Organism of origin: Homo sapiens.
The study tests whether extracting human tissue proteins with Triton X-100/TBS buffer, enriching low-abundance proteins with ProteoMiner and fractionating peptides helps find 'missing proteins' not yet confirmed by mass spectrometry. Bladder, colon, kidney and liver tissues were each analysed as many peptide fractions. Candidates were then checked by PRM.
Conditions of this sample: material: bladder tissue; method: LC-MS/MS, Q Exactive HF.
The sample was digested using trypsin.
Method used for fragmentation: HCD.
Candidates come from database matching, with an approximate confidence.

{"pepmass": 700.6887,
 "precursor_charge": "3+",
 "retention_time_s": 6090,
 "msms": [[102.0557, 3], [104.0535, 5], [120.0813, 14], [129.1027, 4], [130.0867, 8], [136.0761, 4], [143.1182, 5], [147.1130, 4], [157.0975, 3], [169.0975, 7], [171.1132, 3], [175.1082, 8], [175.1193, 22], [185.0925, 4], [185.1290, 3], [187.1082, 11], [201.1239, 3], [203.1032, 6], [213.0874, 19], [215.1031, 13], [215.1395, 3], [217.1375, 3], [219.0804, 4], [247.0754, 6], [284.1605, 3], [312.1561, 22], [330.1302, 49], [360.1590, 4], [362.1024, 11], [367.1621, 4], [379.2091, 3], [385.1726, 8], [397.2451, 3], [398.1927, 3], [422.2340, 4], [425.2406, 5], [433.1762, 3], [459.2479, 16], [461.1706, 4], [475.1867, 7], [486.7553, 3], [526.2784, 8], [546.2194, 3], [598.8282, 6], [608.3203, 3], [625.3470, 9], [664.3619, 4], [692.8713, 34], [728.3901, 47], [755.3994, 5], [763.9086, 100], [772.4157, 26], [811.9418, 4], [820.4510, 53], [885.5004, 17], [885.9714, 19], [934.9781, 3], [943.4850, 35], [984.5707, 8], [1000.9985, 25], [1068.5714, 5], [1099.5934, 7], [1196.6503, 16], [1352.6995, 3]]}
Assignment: VDDMLAAGLLEELRDFHR 0.99
PTMs: none | Molecular formula: C91H146N26O29S | Calculated monoisotopic mass: 2099.0470 Da | Mass error: -1.3 ppm | Intensity explained: 55% | From protein: tRNA dimethylallyltransferase (TRIT1, Q9H3H1) | Precursor neutral mass: 2099.044 Da | Stretches of unproven order: L5-A6, L9-E11, L13-D15, F16-H17
Peaks accounted for: 102.0557 = Imm-E | 104.0535 = Imm-M | 120.0813 = Imm-F | 143.1182 = int(GL-CO) | 171.1132 = int(GL) | 175.1193 = y1 | 185.1290 = int(LA) | 187.1082 = a2 | 215.1031 = b2 | 219.0804 = int(DM-CO) | 247.0754 = int(DM) | 330.1302 = b3 | 360.1590 = int(DML) | 362.1024 = int(DDM) | 422.2340 = y6 2+ | 433.1762 = a4 | 459.2479 = y3 | 461.1706 = b4 | 475.1867 = int(DDML) | 486.7553 = y7 2+ | 664.3619 = y10 2+ | 692.8713 = y11 2+ | 728.3901 = y12 2+ | 811.9418 = y14-NH3 2+ | 820.4510 = y14 2+ | 885.9714 = y15 2+ | 934.9781 = y16-NH3 2+ | 943.4850 = y16 2+ | 1000.9985 = y17 2+